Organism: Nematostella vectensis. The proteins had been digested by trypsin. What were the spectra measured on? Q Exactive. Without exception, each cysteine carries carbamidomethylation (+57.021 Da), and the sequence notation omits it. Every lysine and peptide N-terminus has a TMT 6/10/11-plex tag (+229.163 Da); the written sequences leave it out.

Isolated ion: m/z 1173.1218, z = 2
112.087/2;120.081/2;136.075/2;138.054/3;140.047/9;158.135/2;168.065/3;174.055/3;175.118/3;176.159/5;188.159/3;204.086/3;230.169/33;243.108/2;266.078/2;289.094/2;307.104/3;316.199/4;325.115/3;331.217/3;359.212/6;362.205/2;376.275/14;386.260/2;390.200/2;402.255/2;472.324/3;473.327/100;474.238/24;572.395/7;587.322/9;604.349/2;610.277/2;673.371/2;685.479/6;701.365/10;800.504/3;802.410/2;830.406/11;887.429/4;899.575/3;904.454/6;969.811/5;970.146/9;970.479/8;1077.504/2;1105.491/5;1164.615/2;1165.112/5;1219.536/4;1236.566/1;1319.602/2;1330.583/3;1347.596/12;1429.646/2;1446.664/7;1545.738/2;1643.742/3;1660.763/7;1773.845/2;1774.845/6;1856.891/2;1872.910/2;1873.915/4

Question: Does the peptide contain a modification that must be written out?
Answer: Yes, this peptide has dioxidation on W7.

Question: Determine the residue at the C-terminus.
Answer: The residue is lysine (K).

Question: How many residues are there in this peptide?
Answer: A total of 16 residues.

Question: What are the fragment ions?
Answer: y1 = 376.275, y2 = 473.327, y3 = 572.395, y4 = 685.479, y5 = 800.504, y6 = 899.575, b1 = 359.212, b2 = 474.238, b3 = 587.322, b4 = 701.365, b5 = 830.406, b6 = 887.429, b7 = 1105.491, b8 = 1219.536, b9 = 1347.596, b10 = 1446.664, b11 = 1545.738, b12 = 1660.763, b13 = 1773.845, b14 = 1872.910, b10-NH3 = 1429.646, b12-NH3 = 1643.742, a1 = 331.217, a4 = 673.371, a5 = 802.410, a7 = 1077.504, a9 = 1319.602, parent-NH3^2 = 1164.615, NQ internal = 243.108, intact tag = 230.169

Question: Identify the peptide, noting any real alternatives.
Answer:
1. EDINEGW(diox)NQVVDLVPK (0.90)

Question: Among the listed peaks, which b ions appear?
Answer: b1, b2, b3, b4, b5, b6, b7, b8, b9, b10, b11, b12, b13 and b14.

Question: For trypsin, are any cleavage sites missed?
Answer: No.

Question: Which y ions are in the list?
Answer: y1, y2, y3, y4, y5 and y6.